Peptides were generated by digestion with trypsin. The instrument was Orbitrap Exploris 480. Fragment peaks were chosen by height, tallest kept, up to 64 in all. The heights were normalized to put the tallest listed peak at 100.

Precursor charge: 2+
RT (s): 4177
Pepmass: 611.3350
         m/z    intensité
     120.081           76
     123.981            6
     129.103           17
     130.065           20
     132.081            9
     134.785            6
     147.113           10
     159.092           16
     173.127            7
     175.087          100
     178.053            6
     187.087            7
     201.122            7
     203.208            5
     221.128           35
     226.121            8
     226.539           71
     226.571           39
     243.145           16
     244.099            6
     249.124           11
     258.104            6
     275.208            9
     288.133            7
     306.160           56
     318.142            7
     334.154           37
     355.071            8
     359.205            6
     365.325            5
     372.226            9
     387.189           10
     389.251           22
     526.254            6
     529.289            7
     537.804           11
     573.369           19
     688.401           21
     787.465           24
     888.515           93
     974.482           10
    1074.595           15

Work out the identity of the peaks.
147.113	y1
275.208	y2
389.251	y3
573.369	y5
688.401	y6
787.465	y7
888.515	y8
1074.595	y9
537.804	y9^2+
334.154	b2
129.103	y1-18
372.226	y3-17
529.289	y9-17^2+
306.160	a2
173.127	int. TV-28
201.122	int. TV
243.145	int. NK
288.133	int. WT
387.189	int. TVDA
120.081	imm F
159.092	imm W

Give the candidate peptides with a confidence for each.
FWTVDAINKK, 0.99